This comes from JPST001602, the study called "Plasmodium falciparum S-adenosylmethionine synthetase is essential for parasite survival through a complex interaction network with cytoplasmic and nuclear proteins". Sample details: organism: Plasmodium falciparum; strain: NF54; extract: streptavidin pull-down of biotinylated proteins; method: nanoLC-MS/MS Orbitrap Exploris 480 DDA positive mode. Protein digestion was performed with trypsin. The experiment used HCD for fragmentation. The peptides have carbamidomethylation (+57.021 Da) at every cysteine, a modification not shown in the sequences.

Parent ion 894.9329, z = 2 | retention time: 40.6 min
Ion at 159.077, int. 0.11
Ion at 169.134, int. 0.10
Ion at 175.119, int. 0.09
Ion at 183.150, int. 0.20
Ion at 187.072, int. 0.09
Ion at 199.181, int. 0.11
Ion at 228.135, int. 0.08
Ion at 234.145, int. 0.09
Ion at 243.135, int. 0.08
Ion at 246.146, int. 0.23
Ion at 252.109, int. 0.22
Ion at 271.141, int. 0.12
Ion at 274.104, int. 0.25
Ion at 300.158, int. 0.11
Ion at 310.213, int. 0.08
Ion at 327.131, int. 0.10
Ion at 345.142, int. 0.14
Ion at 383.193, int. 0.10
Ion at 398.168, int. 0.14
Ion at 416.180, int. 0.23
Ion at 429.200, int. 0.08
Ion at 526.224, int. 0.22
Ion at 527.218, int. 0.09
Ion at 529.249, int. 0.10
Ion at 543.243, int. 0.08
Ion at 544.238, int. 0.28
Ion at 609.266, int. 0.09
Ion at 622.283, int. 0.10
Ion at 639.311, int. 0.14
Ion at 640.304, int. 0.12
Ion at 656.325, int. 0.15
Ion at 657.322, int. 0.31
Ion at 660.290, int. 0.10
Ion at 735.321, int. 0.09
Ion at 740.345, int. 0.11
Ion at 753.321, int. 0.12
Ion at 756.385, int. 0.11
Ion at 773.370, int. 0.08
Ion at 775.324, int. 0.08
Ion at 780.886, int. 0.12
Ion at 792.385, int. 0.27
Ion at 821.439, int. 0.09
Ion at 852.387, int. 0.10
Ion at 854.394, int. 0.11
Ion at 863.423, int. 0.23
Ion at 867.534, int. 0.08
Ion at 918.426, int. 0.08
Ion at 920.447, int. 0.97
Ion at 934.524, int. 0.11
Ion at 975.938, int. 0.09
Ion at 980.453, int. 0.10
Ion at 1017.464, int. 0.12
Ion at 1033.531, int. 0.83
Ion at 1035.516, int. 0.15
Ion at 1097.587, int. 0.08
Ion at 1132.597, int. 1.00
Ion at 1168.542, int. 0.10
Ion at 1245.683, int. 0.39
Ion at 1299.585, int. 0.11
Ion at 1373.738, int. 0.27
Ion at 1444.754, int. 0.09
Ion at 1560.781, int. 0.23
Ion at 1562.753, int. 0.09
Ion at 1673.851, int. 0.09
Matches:
1. DALENIDPATQMMILN | fairly confident, 90%
Modifications: none; Molecular formula: C75H125N19O27S2; Intensity explained: 13%; Backbone bonds with an ion: 9 of 15; Measured neutral mass: 1787.851 Da; Residues whose order the peaks leave open: D7-Q11, M13-I14, L15-N16
Peaks accounted for: {"y2": 246.15, "b5-NH3": 526.22, "b6": 656.33, "a2": 159.08, "b12": 1299.59, "b3": 300.16, "b11": 1168.54, "b2": 187.07, "y15": 1673.85, "b4": 429.20, "b5": 543.24, "y2-H2O": 228.14}